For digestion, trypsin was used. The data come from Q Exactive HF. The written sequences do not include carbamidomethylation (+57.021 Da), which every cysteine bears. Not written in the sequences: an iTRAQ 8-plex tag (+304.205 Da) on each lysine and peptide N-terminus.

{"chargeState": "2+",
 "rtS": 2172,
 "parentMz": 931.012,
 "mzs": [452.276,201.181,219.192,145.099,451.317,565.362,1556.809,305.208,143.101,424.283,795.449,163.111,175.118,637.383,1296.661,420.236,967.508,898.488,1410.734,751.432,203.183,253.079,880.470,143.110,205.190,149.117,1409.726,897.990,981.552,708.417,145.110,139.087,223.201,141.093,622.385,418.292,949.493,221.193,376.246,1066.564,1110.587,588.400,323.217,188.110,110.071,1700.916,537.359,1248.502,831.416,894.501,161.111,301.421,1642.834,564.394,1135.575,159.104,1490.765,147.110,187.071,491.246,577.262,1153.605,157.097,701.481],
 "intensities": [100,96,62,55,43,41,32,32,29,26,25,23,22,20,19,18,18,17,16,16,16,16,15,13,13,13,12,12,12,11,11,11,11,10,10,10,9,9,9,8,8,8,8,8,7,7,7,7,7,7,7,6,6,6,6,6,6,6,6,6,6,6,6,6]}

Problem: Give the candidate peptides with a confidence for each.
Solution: FIGEESVSAGEK
Estimated confidence: near certain, 99%

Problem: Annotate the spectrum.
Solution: a_1 = 424.283; y_1 = 451.317; b_1 = 452.276; b_2 = 565.362; b_3 = 622.385; y_3 = 637.383; y_4 = 708.417; b_4 = 751.432; y_5 = 795.449; b_5 = 880.470; b_6-H2O = 949.493; b_6 = 967.508; y_7 = 981.552; b_7 = 1066.564; y_8 = 1110.587; b_8-H2O = 1135.575; b_8 = 1153.605; y_10 = 1296.661; y_11 = 1409.726; y_11 isotope = 1410.734

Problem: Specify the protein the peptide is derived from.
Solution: Inositol-1-monophosphatase (C7M84_008321, A0A3R7M590), residues 68 to 79.

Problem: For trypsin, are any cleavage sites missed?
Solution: Missed cleavages: none.

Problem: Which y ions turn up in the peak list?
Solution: y1, y3, y4, y5, y7, y8, y10 and y11.

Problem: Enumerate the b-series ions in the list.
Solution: b1, b2, b3, b4, b5, b6, b7 and b8.